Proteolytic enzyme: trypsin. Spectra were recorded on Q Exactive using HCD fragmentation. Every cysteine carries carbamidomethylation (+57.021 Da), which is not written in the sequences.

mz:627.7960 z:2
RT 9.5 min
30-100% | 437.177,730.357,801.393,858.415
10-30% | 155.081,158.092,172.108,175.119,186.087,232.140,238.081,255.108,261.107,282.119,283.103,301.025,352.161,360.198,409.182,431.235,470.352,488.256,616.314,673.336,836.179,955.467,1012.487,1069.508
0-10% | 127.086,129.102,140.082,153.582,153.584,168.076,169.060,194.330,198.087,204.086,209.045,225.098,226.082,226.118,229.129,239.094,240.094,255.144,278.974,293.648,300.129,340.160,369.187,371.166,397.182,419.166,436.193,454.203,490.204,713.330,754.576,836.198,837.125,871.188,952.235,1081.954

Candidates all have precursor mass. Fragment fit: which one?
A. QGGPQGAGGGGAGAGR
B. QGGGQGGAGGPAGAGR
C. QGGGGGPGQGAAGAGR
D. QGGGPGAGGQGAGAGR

Selected: D, QGGGPGAGGQGAGAGR. Matches among the b and y ions: 10 for A, 9 for B, 9 for C and 17 for D.

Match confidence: 99%
Peak identities: internal-GP-CO = 127.086; internal-GP = 155.081; a2 = 158.092; b2-H2O = 168.076; b2-NH3 = 169.060; y1 = 175.119; b2 = 186.087; b3-H2O = 225.098; b3-NH3 = 226.082; internal-PGA = 226.118; y2 = 232.140; b4-H2O = 282.119; b4-NH3 = 283.103; b4 = 300.129; internal-PGAGG = 340.160; y4 = 360.198; a5 = 369.187; b5 = 397.182; y5 = 431.235; b6-H2O = 436.193; b6-NH3 = 437.177; b6 = 454.203; y6 = 488.256; y7 = 616.314; y8 = 673.336; y9-NH3 = 713.330; y9 = 730.357; y10 = 801.393; y11 = 858.415; y12 = 955.467; y13 = 1012.487; y14 = 1069.508